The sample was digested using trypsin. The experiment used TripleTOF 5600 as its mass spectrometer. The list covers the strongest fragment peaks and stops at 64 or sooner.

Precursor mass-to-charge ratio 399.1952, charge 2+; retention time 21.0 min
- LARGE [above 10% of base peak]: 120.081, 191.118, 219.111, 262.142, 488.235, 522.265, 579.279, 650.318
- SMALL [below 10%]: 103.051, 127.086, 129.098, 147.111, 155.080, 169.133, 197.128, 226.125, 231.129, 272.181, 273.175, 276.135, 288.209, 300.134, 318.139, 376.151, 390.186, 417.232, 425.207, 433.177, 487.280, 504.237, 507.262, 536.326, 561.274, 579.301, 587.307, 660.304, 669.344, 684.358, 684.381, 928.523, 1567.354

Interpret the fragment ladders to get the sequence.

A precursor at m/z 399.1952 with charge 2+ means a neutral mass of 796.376 Da.

y series (read from the C-terminus; start 19.018, water plus a proton):
y1 147.111: +128.093 = K
y2 262.142: +115.031 = D
y3 425.207: +163.065 = Y
y4 522.265: +97.058 = P
y5 579.279: +57.014 = G
y6 650.318: +71.039 = A
From the final y ion to the full peptide (MH+): 147.07 = F

b ladder as read from the N-terminus, with a proton (1.007) as the base:
b2 219.111: +218.104 = maybe A + F; order not shown
b3 276.135: +57.024 = G

The peptide assignment is FAGPYDK, for which the calculated mass is 796.376 Da.

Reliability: 0.99
Explained peaks: 147.111 -> y1, 262.142 -> y2, 425.207 -> y3, 522.265 -> y4, 579.279 -> y5, 650.318 -> y6, 219.111 -> b2, 276.135 -> b3, 504.237 -> y4-H2O, 561.274 -> y5-H2O, 191.118 -> a2, 390.186 -> parent-H2O++, 376.151 -> PYD internal, 433.177 -> GPYD internal, 120.081 -> imm. F